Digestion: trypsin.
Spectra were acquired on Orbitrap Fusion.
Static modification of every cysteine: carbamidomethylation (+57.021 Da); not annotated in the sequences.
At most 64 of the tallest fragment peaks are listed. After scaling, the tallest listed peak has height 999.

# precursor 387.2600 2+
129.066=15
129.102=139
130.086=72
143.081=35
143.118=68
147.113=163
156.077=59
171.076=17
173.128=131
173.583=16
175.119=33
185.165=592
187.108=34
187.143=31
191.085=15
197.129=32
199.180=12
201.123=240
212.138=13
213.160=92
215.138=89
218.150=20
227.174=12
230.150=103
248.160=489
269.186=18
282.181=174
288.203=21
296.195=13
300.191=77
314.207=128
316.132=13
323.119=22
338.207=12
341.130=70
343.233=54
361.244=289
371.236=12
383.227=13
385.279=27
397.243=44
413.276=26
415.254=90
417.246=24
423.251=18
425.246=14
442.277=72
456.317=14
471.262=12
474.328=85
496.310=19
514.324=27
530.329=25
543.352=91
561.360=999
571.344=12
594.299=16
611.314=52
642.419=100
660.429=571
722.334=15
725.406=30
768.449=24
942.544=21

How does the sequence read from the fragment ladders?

Taking the precursor at m/z 387.2600 with its charge of 2+, we get a neutral mass of 772.505 Da.

From the C-terminus, the y series, with water plus one proton (19.018) as its origin:
y1 147.113: +128.095 = K
y2 248.160: +101.047 = T
y3 361.244: +113.084 = L/I
y4 474.328: +113.084 = L/I
y5 561.360: +87.032 = S
y6 660.429: +99.069 = V
Mass difference, last y ion to MH+: 113.08 = L/I

For the b series, read from the N-terminus and start from a proton (1.007):
b2 213.160: +212.153 = a gap, perhaps L/I + V
b3 300.191: +87.031 = S
b4 413.276: +113.085 = L/I
Delta mass, final b ion to full peptide (MH+ minus water): 342.23 = unidentified residues

The matching sequence is IVSLLTK, which has a calculated mass of 772.506 Da. Caveat: nothing in these steps tells L from I.

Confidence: almost certain, 99%
Annotated peaks:
147.113	y1 +K
248.160	y2 +T
361.244	y3 +L
474.328	y4 +L
561.360	y5 +S
660.429	y6 +V
213.160	b2 +IV
300.191	b3 +S
413.276	b4 +L
129.102	y1-H2O
130.086	y1-NH3
230.150	y2-H2O
343.233	y3-H2O
456.317	y4-H2O
543.352	y5-H2O
642.419	y6-H2O
282.181	b3-H2O
185.165	a2
385.279	a4
173.128	SL-CO internal
187.108	VS internal
187.143	LT-CO internal
197.129	LT-H2O internal
199.180	LL-CO internal
201.123	SL internal
215.138	LT internal
227.174	LL internal
296.195	SLL-H2O internal
314.207	SLL internal
415.254	SLLT internal